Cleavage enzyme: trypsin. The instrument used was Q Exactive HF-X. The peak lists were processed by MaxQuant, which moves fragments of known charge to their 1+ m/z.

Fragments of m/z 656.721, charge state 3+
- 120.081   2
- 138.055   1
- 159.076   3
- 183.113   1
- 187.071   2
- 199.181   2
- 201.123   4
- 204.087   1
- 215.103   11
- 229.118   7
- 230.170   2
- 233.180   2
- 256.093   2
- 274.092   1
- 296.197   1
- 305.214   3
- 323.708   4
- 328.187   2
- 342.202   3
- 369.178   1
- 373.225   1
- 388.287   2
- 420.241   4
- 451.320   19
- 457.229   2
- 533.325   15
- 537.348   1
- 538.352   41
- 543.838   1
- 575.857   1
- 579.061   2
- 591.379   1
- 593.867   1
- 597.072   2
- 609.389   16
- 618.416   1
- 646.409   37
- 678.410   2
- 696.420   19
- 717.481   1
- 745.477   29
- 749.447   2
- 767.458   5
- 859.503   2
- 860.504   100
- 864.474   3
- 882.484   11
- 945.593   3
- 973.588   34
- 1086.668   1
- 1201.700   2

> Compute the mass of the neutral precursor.
A neutral mass of 1967.141 Da follows from (m/z − 1.00728) × 3.

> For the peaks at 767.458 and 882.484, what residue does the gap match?
The gap equals 115.026 and corresponds to aspartate (D), which has a residue mass of 115.027.

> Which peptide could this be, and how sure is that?
(tmtpro)-DLLVDLIDASASK(tmtpro) [very strong, 99%]

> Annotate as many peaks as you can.
y(1)+ +K(tmtpro) 451.320, y(2)+ +S 538.352, y(3)+ +A 609.389, y(4)+ +S 696.420, y(5)+ +A 767.458, y(6)+ +D 882.484, b(1)+ +(tmtpro)-D 420.241, b(2)+ +L 533.325, b(3)+ +L 646.409, b(4)+ +V 745.477, b(5)+ +D 860.504, b(6)+ +L 973.588, b(7)+ +I 1086.668, b(8)+ +D 1201.700, y(3)-H2O+ 591.379, y(4)-H2O+ 678.410, y(5)-H2O+ 749.447, y(6)-H2O+ 864.474, a(3)+ 618.416, a(4)+ 717.481, a(6)+ 945.593, int AS 159.076, int DA 187.071, int DL-CO 201.123, int VD 215.103, int DL 229.118, int LVD 328.187, int DLI 342.202, int DLID 457.229, whole tag 305.214

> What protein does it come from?
Plexin-D1 (PLXND1, A0A9F5IL15), residues 1397 to 1409.

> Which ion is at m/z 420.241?
The ion b(1)+ gives the peak at m/z 420.241; it corresponds to the first residue (D), charge 1+.

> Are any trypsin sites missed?
Zero missed sites.